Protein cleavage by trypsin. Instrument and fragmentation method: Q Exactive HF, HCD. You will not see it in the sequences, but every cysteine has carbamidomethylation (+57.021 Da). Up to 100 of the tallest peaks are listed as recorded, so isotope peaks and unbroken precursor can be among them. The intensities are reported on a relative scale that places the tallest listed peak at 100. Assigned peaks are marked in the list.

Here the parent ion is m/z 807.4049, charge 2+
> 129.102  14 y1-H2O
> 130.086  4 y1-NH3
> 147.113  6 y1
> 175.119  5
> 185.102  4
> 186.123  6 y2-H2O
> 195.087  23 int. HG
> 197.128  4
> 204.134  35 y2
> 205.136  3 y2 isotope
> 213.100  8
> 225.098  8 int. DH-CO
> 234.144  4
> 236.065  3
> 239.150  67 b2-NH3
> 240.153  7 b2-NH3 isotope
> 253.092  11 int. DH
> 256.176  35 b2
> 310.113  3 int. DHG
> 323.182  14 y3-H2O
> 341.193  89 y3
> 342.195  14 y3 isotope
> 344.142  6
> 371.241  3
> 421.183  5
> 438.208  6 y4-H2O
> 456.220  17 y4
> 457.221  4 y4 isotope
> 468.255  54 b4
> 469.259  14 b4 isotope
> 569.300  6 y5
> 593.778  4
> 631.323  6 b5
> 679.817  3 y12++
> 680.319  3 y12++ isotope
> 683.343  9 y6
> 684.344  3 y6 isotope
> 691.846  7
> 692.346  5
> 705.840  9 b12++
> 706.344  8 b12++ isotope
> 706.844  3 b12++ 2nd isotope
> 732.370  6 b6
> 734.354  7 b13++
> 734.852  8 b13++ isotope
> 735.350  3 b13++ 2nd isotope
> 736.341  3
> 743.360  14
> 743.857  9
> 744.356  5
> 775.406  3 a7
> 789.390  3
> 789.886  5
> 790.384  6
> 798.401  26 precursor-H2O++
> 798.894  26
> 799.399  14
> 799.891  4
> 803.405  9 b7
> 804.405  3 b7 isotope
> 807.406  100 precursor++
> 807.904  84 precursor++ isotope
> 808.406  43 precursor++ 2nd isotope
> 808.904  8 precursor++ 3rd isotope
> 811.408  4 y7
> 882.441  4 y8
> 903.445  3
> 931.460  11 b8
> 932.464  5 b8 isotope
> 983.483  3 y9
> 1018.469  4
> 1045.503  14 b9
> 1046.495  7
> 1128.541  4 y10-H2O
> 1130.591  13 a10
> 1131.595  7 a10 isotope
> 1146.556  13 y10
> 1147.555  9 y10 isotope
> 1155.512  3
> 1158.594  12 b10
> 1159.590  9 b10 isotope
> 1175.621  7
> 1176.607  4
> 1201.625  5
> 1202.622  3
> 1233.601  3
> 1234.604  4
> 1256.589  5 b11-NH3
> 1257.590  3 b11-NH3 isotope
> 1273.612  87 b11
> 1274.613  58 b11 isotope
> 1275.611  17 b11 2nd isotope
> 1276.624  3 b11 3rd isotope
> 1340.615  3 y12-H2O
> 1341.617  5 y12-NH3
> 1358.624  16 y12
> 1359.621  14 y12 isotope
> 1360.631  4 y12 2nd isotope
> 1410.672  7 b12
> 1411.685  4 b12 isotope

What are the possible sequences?
1. VRPDYTAQNLDHGK	0.99

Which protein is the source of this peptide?
Small ribosomal subunit protein mS34 (MRPS34, P82930, Homo sapiens), residues 100 to 113.

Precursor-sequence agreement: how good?
Theoretical m/z 807.4052; mass error -0.3 ppm.